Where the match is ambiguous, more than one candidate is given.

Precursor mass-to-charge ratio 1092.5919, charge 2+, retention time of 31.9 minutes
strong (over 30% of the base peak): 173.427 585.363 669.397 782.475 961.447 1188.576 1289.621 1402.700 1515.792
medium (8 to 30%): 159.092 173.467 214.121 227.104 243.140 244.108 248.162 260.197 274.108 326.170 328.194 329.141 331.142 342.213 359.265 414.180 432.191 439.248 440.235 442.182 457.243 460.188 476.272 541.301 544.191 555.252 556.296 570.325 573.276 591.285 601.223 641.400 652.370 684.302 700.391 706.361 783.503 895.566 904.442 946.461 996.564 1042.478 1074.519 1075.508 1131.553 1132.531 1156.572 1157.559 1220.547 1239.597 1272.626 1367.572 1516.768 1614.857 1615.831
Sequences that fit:
1) KNVDLVILTGGLGPTDDDITK - secure, 99%
Formula: C95H162N24O34
Backbone bonds with an ion: 12 of 20
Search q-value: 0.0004
Precursor neutral mass: 2183.169 Da
Explained peaks: y13 = 1289.62, y9 = 961.45, y12 = 1188.58, b6 = 669.40, y14 = 1402.70, y15 = 1515.79, b7 = 782.48, b5 = 570.33, b4 = 457.24, b3 = 342.21, y4 = 476.27, y11 = 1131.55, y2 = 248.16, y10 = 1074.52, a6 = 641.40, y16 = 1614.86, int(PTDDD) = 544.19, b8 = 895.57, b6-NH3 = 652.37

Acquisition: organism=Fusobacterium nucleatum subsp. nucleatum ATCC 23726. Sample details: strain: ATCC 23726. Enzyme: trypsin. For these measurements the instrument was Orbitrap Fusion and fragmentation was done by HCD.